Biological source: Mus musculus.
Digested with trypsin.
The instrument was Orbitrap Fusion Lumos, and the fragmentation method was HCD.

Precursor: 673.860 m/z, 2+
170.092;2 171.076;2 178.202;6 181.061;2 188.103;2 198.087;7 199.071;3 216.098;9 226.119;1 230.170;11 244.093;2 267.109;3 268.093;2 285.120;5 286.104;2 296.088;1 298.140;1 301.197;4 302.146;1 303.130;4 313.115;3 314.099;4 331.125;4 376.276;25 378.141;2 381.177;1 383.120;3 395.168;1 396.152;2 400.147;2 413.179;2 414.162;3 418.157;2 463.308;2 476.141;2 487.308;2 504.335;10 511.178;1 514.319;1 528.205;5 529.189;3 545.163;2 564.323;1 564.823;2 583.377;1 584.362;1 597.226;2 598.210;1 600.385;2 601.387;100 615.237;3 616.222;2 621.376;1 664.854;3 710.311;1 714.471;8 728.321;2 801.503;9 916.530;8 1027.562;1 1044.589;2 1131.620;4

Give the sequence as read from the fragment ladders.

With a charge of 2+, the precursor at m/z 673.860 amounts to 1345.705 Da as a neutral molecule.

In the y series, reading runs from the C-terminus and begins at water plus a proton (19.018):
y1 376.276: +357.258 = K(+229.16)
y2 504.335: +128.059 = Q
y3 601.387: +97.052 = P
y4 714.471: +113.084 = L/I
y5 801.503: +87.032 = S
y6 916.530: +115.027 = D
y7 1044.589: +128.059 = Q
y8 1131.620: +87.031 = S
The whole peptide (MH+) lies 215.09 above the last y ion, matching a gap, perhaps N + T, or Q + S

b-ion series, N-terminus onward, starting at 1.007 (a proton):
b2 216.098: +215.091 = a gap, perhaps N + T, or Q + S
b3 303.130: +87.032 = S

Together the steps give <215.091>SQDSLPQK[TMT6plex], with each open stretch written as its mass. L stands for leucine or isoleucine, which have the same mass.

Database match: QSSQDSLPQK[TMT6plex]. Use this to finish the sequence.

215.091: QS, 215.091 by calculation
The peptide's calculated mass is 1345.704 Da.

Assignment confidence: 99%
Peak labels: 188.10 (a2); 198.09 (b2-H2O); 199.07 (b2-NH3); 216.10 (b2); 226.12 (internal PQ); 230.17 (tag ion); 244.09 (internal QD); 285.12 (b3-H2O); 286.10 (b3-NH3); 303.13 (b3); 313.12 (internal SQD-H2O); 331.13 (internal SQD); 376.28 (y1); 413.18 (b4-H2O); 414.16 (b4-NH3); 418.16 (internal SSQD); 487.31 (y2-NH3); 504.34 (y2); 528.21 (b5-H2O); 529.19 (b5-NH3); 583.38 (y3-H2O); 584.36 (y3-NH3); 601.39 (y3); 615.24 (b6-H2O); 616.22 (b6-NH3); 664.85 (precursor-H2O++); 714.47 (y4); 728.32 (b7-H2O); 801.50 (y5); 916.53 (y6); 1027.56 (y7-NH3); 1044.59 (y7); 1131.62 (y8)